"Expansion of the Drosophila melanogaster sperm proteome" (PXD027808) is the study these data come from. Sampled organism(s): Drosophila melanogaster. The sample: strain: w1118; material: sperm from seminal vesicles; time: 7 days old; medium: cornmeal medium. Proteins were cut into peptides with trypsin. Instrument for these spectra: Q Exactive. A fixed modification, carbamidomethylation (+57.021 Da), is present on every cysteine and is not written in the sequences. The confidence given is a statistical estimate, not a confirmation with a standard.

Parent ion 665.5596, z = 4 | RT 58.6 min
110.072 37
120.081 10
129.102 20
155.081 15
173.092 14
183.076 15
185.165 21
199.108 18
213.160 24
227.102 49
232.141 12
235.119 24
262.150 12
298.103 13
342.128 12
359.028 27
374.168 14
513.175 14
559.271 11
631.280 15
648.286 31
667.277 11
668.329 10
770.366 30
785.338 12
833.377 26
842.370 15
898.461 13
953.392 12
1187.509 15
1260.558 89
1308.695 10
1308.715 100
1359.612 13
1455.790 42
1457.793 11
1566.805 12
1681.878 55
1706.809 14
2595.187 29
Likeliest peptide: [+42.0106]-M[+15.9949]DHAITPEPHLVPGYTGHCAQNR (very likely)
PTMs: acetylation on the N-terminus and oxidation on M1
Chemical formula: C113H171N35O36S2
Mass error: +1.0 ppm
Share of listed intensity explained: 27%
Bond coverage: 8 of 22
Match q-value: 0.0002
Protein: CIMIP2 protein CG18335 (CG18335, Q7JRP4)
Protein positions: 1-23
Species: Drosophila melanogaster
Observed mass: 2658.209 Da
Residues the ladder does not order: M1-A4, I5-E8, P9-H10, P13-T16, C19-R23
Assignments: 110.072 (imm. H), 513.175 (b4), 648.286 (y5), 785.338 (y6), 842.370 (y7), 953.392 (b8), 1187.509 (b10), 1260.558 (y11), 1359.612 (y12), 1706.809 (y15)
Probable co-eluting peptide: EADPEFPTLVKPNPEEGK, charge 3, m/z 666.33; its peaks: 559.271 (y5), 770.366 (y7), 898.461 (y8), 1308.715 (y12), 1681.878 (y15)